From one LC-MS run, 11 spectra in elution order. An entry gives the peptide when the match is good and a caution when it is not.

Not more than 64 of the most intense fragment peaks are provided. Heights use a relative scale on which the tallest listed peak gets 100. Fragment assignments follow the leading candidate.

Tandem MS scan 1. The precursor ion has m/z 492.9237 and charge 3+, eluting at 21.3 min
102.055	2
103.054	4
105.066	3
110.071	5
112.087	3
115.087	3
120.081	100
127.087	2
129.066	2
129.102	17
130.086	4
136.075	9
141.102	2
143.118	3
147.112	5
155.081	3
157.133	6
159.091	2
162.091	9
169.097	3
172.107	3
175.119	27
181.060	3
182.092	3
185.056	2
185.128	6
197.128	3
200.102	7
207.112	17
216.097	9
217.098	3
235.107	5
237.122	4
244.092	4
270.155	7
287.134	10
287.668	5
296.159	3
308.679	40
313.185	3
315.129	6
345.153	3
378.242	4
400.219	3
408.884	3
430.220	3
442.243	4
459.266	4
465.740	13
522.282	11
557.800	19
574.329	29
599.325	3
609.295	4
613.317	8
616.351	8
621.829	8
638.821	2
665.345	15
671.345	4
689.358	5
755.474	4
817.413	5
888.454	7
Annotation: 112.087 R-NH3 immonium, 120.081 F immonium, 157.133 internal AL-CO, 172.107 internal QA-CO, 175.119 y1, 185.128 internal AL, 200.102 internal QA, 207.112 a2, 216.097 internal SQ, 217.098 b2-H2O, 235.107 b2, 244.092 internal QD, 287.134 internal SQA, 308.679 y5^2, 313.185 internal QAL, 315.129 internal AQD, 345.153 b3-H2O, 400.219 internal SQAL, 430.220 y7^2, 465.740 y8^2, 522.282 y9^2, 557.800 y10^2, 599.325 y5-NH3, 613.317 y11-NH3^2, 616.351 y5, 621.829 y11^2, 665.345 y12^2
Candidate peptides: {"FSQALAQDP(+15.99)ATRR": "moderate"}

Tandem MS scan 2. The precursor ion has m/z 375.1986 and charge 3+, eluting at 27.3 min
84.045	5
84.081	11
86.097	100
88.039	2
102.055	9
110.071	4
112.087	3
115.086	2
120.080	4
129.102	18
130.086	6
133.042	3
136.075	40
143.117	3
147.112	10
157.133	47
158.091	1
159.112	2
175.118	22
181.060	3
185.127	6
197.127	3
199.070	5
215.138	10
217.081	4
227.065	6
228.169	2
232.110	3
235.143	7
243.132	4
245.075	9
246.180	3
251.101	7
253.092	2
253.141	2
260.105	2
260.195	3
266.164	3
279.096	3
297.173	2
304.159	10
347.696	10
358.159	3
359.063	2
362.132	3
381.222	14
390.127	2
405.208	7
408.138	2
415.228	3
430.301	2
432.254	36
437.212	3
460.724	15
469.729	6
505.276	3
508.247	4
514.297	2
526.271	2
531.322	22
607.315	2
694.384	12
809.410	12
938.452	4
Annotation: 84.045 E-H2O immonium, 84.081 K-NH3 immonium, 86.097 L/I immonium, 88.039 D immonium, 102.055 E immonium, 112.087 R-NH3 immonium, 136.075 Y immonium, 157.133 a2, 158.091 y1-NH3, 175.118 y1, 185.127 b2, 215.138 internal LE-CO, 217.081 internal ED-CO, 227.065 internal ED-H2O, 228.169 internal VK, 243.132 internal LE, 245.075 internal ED, 251.101 internal DY-CO, 266.164 y4^2, 279.096 internal DY, 304.159 y2, 347.696 y5^2, 358.159 internal LED, 390.127 internal EDY-H2O, 405.208 y6^2, 408.138 internal EDY, 415.228 y3-NH3, 432.254 y3, 460.724 y7-H2O^2, 469.729 y7^2, 514.297 y4-NH3, 526.271 y8^2, 531.322 y4, 694.384 y5, 809.410 y6, 938.452 y7
Candidate peptides: {"ALEDYVKER as its M+1 isotope": "very high"}
Mods: none
Cleavages seen: 8 of 8
Organism: Phaeodactylum tricornutum

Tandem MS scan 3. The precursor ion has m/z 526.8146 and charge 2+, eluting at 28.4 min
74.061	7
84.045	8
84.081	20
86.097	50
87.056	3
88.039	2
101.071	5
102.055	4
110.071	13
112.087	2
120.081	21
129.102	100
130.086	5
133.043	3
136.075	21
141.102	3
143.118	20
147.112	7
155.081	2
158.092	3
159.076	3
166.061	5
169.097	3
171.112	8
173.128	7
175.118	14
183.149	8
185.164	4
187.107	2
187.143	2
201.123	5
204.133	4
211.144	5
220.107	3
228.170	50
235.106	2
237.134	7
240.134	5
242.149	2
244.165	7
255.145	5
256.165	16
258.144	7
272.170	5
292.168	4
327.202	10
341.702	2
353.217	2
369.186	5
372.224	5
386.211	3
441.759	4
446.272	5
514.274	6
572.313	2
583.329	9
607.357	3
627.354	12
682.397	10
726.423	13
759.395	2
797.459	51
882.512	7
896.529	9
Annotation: 84.045 Q-NH3 immonium, 86.097 L/I immonium, 87.056 N immonium, 101.071 Q immonium, 112.087 R-NH3 immonium, 129.102 a1, 143.118 internal VA-CO, 158.092 y1-NH3, 171.112 internal VA, 175.118 y1, 228.170 a2, 242.149 internal IQ, 255.145 y2-NH3, 256.165 b2, 272.170 y2, 327.202 b3, 369.186 y3-NH3, 386.211 y3, 514.274 y4, 627.354 y5, 726.423 y6, 797.459 y7, 896.529 y8
Candidate peptides: {"(+57.02)-VVAVIQNPR": "high"}
Mods: carbamidomethylation on the N-terminus
Error: +0.8 ppm
Cleavages seen: 8 of 8
Organism: Phaeodactylum tricornutum

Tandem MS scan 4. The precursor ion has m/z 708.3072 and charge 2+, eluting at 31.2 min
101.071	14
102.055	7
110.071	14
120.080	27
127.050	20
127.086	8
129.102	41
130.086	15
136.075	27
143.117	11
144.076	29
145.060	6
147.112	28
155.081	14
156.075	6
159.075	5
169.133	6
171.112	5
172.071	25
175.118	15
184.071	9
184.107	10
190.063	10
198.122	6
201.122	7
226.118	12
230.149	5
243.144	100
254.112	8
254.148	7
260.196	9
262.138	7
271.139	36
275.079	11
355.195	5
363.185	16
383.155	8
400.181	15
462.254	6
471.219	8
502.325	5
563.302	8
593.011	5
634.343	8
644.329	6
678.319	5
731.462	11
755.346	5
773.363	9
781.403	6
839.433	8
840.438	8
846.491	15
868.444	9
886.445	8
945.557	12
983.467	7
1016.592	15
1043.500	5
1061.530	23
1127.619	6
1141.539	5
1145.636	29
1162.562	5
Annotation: 120.080 F immonium, 129.102 y1-H2O, 130.086 y1-NH3, 147.112 y1, 190.063 a1, 262.138 y2, 275.079 b2, 363.185 y3, 462.254 y4, 563.302 y5, 634.343 y6, 781.403 y7, 868.444 y8, 983.467 y9, 1141.539 y11
Candidate peptides: {"(+57.02)-C(+57.02)GGTDSFATVTDK": "moderate"}

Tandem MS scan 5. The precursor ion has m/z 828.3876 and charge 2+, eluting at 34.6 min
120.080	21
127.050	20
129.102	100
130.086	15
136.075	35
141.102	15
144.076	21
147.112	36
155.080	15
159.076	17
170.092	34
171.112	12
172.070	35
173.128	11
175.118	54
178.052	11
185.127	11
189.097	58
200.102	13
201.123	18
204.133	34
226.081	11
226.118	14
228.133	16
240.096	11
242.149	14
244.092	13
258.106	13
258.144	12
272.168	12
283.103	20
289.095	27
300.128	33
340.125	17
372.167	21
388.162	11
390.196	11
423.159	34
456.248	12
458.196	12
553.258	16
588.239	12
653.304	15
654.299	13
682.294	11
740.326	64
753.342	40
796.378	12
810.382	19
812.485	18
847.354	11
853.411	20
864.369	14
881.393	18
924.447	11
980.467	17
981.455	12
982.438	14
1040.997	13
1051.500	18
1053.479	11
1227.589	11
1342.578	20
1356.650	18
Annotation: 120.080 F immonium, 129.102 y1-H2O, 130.086 y1-NH3, 136.075 Y immonium, 144.076 a1, 147.112 y1, 172.070 b1, 258.144 y2-H2O, 283.103 b2-NH3, 300.128 b2, 340.125 b3-NH3, 390.196 y3, 458.196 b4, 553.258 y4, 588.239 b5-NH3, 682.294 y5, 753.342 y6, 864.369 y7-NH3, 881.393 y7, 980.467 y8, 1051.500 y9
Candidate peptides: {"(+57.02)-NQGTFAVQAEYNEK": "moderate"}

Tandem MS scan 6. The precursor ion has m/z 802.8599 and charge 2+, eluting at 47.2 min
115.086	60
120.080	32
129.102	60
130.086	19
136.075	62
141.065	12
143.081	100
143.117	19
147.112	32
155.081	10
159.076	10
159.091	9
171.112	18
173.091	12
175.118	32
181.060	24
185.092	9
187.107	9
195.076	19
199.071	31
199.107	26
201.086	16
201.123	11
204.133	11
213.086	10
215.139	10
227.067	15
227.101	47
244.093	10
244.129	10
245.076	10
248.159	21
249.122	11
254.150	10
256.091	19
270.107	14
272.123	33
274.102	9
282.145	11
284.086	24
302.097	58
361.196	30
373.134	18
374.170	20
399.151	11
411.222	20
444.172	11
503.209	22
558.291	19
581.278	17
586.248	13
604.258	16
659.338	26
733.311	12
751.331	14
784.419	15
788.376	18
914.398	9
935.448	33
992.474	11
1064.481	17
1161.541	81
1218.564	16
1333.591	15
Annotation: 115.086 a2, 120.080 F immonium, 129.102 y1-H2O, 130.086 y1-NH3, 136.075 Y immonium, 143.081 b2, 147.112 y1, 173.091 internal AE-CO, 199.107 internal PE-CO, 201.086 internal AE, 227.101 internal PE, 244.129 a3, 248.159 y2, 249.122 internal TF, 270.107 internal D(+57.02)P, 272.123 b3, 274.102 internal ED(+57.02)-CO, 284.086 internal ED(+57.02)-H2O, 302.097 internal ED(+57.02), 373.134 internal AED(+57.02), 374.170 internal PEF, 399.151 internal ED(+57.02)P, 411.222 y3, 444.172 b4, 503.209 internal PEFE, 558.291 y4, 581.278 y9^2, 604.258 internal PEFET, 659.338 y5, 751.331 internal PEFETF, 788.376 y6, 935.448 y7, 1064.481 y8, 1161.541 y9, 1333.591 y10
Candidate peptides: {"AAED(+57.02)PEFETFYTK": "high"}
Mods: carbamidomethylation on D4
Error: +0.6 ppm
Cleavages seen: 11 of 12
Organism: Phaeodactylum tricornutum

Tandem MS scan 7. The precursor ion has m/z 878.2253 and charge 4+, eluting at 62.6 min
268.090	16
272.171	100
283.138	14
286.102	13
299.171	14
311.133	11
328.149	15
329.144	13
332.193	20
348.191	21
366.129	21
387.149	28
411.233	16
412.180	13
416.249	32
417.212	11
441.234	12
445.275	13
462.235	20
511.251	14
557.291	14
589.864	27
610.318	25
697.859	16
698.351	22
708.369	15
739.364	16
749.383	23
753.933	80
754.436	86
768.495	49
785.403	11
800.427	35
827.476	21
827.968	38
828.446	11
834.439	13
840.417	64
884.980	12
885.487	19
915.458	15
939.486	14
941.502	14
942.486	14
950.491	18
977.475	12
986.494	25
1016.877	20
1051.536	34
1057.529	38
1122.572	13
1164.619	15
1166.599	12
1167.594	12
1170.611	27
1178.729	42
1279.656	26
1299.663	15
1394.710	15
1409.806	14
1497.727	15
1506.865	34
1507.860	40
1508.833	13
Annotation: 283.138 internal PQG, 299.171 internal ALN, 329.144 internal PGSS, 332.193 y3, 348.191 b3, 411.233 internal PGQK, 412.180 internal PQGE, 445.275 y4, 462.235 b4, 511.251 internal PQGEV, 589.864 y11^2, 610.318 internal PQGEVV, 753.933 y15^2, 754.436 y15^2 iso1, 768.495 y7, 827.476 y16^2, 884.980 y17^2, 885.487 y17^2 iso1, 941.502 y27^3, 1122.572 b21^2, 1178.729 y11, 1409.806 y14, 1497.727 b14-NH3, 1506.865 y15, 1507.860 y15 iso1
Candidate peptides: {"YALNPQGEVVKDAELIDFPGSSPGQKPILLNAK as its M+1 isotope": "high"}
Mods: none
Cleavages seen: 12 of 32
Organism: Phaeodactylum tricornutum

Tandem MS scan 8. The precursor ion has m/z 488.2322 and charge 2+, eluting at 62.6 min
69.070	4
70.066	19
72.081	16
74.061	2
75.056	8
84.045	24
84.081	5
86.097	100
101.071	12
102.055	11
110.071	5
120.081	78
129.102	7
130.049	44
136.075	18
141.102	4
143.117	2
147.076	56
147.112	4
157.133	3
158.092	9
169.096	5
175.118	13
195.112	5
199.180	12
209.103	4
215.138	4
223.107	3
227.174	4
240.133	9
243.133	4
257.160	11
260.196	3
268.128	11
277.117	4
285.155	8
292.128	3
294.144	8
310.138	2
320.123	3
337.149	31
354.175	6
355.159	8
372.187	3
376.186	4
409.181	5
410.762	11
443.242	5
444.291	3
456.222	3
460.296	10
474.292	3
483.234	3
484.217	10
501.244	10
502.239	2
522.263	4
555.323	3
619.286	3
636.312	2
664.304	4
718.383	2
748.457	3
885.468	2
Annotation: -
Candidate peptides: no peptide assigned

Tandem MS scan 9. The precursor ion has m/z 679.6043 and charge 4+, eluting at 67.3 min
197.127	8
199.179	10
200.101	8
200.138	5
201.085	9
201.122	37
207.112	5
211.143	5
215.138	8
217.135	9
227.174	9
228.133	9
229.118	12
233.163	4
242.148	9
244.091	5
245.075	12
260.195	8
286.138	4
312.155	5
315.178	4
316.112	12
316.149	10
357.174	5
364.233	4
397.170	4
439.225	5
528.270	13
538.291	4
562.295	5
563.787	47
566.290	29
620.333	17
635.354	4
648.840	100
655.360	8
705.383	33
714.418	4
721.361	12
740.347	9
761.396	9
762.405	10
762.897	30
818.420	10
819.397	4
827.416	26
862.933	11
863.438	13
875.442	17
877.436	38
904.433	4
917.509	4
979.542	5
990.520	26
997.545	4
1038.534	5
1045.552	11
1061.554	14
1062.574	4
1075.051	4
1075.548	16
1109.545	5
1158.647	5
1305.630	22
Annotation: 197.127 internal PV, 199.179 internal IL-CO, 200.138 internal NI-CO, 201.085 internal AE, 201.122 internal DI-CO, 227.174 internal IL, 228.133 internal NI, 229.118 internal DI, 242.148 internal GIA, 245.075 internal ED, 286.138 internal DIG, 312.155 internal PVD, 316.112 internal AED, 316.149 b3, 364.233 internal ILH, 439.225 b8^2, 528.270 y8^2, 538.291 a5, 563.787 y9^2, 566.290 b5, 620.333 y10^2, 648.840 y11^2, 655.360 y5-NH3, 705.383 y12^2, 762.405 b7, 762.897 y13^2, 818.420 y6-NH3, 827.416 y14^2, 862.933 y15^2, 863.438 y15^2 iso1, 875.442 y7-NH3, 877.436 b8, 990.520 b9, 1061.554 b10, 1075.051 y19^2, 1075.548 y19^2 iso1, 1109.545 y9-NH3, 1305.630 b12
Candidate peptides: {"SDILHPVDIAEDIGIAYGYNNIRR as its M+1 isotope": "very high"}
Mods: none
Cleavages seen: 12 of 23
Organism: Phaeodactylum tricornutum

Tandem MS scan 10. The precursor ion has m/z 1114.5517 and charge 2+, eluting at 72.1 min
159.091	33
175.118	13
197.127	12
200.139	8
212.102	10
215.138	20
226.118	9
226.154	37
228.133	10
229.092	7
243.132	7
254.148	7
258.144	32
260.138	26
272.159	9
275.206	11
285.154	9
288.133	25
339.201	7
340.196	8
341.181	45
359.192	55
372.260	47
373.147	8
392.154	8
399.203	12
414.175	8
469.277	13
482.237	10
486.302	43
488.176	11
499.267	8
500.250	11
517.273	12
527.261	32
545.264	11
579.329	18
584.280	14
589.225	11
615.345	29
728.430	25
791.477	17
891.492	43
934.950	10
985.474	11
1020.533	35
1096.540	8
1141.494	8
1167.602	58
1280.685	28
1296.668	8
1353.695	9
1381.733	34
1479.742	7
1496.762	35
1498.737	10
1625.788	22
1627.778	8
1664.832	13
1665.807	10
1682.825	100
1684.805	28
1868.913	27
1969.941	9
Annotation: 159.091 W immonium, 197.127 internal IT-H2O, 212.102 internal NP, 215.138 internal IT, 226.154 internal PK, 243.132 internal LE, 254.148 internal GIT-H2O, 258.144 b3, 260.138 internal TW-CO, 272.159 internal GIT, 275.206 y2, 288.133 internal TW, 340.196 internal NPK, 341.181 b4-H2O, 359.192 b4, 372.260 y3, 373.147 internal WGE, 469.277 y4-NH3, 486.302 y4, 488.176 internal WGED, 527.261 b5-H2O, 584.280 b6-H2O, 615.345 y5, 728.430 y6, 891.492 y7, 934.950 y15^2, 985.474 y16^2, 1020.533 y8, 1167.602 y9, 1280.685 y10, 1381.733 y11, 1479.742 y12-NH3, 1496.762 y12, 1625.788 y13, 1665.807 y14-NH3, 1682.825 y14, 1868.913 y15, 1969.941 y16
Candidate peptides: {"SGITWGEDTLFEYLENPKK as its M+1 isotope": "very high"}
Mods: none
Cleavages seen: 15 of 18
Organism: Phaeodactylum tricornutum

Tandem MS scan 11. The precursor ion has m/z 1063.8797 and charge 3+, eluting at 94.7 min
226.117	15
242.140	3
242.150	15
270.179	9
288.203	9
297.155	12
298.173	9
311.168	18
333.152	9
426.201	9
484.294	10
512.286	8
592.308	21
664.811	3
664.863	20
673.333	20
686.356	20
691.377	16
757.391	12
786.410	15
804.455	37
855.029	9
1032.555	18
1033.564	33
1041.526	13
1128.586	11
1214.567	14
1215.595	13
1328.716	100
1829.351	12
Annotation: 226.117 internal PGA, 297.155 internal QAP, 298.173 internal PSL, 311.168 internal PNV, 592.308 y5, 664.863 y13^2, 673.333 b6, 691.377 y6, 786.410 b7, 804.455 y7, 1214.567 b11-H2O, 1328.716 y13
Candidate peptides: {"YQAPNVLFDPSLIGSEEPGAAEVLVNSIMK as its M+1 isotope": "low"}

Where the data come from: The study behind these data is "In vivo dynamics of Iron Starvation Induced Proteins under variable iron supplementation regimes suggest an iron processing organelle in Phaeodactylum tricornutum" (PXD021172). Sample origin: Phaeodactylum tricornutum. Cells grown in Mf medium, then 3 days iron-deficient ± 1 µM Ga(III)-DFCH; sonication with digitonin, acetone precipitation, trypsin digestion, ZipTip desalting; nanoLC C18 50 cm, 2 h gradient, Q Exactive Plus, HCD Top20 DDA. The sample: material: cells. The enzyme used for digestion was trypsin. MS used: Q Exactive Plus.